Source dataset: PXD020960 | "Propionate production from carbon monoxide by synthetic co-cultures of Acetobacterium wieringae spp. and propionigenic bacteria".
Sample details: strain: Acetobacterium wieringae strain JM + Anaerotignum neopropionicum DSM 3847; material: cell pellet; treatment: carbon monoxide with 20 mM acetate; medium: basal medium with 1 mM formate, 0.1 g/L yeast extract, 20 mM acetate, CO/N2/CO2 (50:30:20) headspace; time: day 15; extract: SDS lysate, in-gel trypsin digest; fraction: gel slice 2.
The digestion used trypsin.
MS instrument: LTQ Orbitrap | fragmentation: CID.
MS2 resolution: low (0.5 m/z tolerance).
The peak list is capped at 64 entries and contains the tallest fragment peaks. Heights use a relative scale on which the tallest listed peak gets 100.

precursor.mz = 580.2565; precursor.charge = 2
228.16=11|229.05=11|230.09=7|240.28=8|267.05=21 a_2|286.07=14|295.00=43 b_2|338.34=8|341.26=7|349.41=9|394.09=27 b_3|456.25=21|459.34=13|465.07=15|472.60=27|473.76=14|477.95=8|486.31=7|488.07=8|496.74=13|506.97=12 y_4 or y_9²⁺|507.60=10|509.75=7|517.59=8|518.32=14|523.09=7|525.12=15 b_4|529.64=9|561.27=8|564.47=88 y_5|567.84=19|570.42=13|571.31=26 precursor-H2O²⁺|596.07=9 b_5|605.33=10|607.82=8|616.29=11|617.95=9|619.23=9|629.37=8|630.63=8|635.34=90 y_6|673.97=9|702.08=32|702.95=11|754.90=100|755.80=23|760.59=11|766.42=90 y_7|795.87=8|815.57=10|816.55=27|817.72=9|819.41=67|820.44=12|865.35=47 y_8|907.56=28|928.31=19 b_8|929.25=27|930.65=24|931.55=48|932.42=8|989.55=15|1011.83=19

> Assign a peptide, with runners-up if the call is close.
1) FFVMAGC(cam)DGR 99%